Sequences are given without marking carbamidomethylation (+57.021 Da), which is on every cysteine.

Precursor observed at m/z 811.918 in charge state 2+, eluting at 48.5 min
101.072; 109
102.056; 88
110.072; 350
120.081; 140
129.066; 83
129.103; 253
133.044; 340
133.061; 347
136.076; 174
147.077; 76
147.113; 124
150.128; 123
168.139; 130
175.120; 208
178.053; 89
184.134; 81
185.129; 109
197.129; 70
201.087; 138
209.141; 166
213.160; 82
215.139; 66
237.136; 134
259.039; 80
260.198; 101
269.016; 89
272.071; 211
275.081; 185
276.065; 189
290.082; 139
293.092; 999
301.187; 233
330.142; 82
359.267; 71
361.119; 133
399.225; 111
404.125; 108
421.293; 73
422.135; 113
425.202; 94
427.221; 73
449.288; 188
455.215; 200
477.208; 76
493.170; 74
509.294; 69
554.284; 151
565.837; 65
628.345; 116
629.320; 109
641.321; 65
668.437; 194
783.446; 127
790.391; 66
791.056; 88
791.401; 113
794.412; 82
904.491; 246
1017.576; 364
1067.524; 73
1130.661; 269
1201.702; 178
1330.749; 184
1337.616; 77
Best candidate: VIVHPATGEIIAECN
Confidence: 50%
Lower-ranked matches: VIVHPATGEILAECN, 50%
The sequence fits with Ile and with Leu.
Matched peaks, assuming the first: 102.056: immonium E, 110.072: immonium H, 133.044: immonium C(cam), 133.061: y(1), 213.160: b(2), 275.081: y(2)-18, 276.065: y(2)-17, 293.092: y(2), 361.119: internal AEC, 404.125: y(3)-18, 421.293: a(4), 422.135: y(3), 449.288: b(4), 493.170: y(4), 509.294: b(10)^2, 565.837: b(11)^2, 904.491: b(9), 1017.576: b(10), 1130.661: b(11), 1201.702: b(12), 1330.749: b(13)

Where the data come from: Enzymatic digestion was performed using trypsin. Mass spectrometer: Q Exactive. Fragmentation method: HCD.